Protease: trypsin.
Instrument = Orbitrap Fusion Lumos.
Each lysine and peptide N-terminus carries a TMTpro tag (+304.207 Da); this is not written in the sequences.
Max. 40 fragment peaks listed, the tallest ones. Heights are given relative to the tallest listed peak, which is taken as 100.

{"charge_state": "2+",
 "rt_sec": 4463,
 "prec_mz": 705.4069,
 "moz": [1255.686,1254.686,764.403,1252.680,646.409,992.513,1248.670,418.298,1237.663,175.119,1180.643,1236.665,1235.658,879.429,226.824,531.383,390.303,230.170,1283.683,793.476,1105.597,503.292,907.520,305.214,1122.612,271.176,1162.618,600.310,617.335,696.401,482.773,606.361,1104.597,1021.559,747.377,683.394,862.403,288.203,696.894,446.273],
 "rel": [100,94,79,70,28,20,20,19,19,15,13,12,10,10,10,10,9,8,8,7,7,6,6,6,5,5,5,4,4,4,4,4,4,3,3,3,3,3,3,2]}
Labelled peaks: y1 at 175.12, y2-NH3 at 271.18, y2 at 288.20, intact tag at 305.21, a1 at 390.30, b1 at 418.30, y4 at 446.27, y5 at 503.29, b2 at 531.38, y6-NH3 at 600.31, y6 at 617.34, b3 at 646.41, parent-H2O²⁺ at 696.40, parent-NH3²⁺ at 696.89, y7-NH3 at 747.38, y7 at 764.40, b4 at 793.48, y8-NH3 at 862.40, y8 at 879.43, b5 at 907.52, y9 at 992.51, b7 at 1021.56, b8-H2O at 1104.60, b8 at 1122.61
Putative IDs:
#1 LIDFNGGTLR (99%)
Modifications: only the fixed ones
Elemental formula: C57[13C]7H105N15[15N]2O18
Theoretical neutral mass: 1408.7999 Da
Error: -0.5 ppm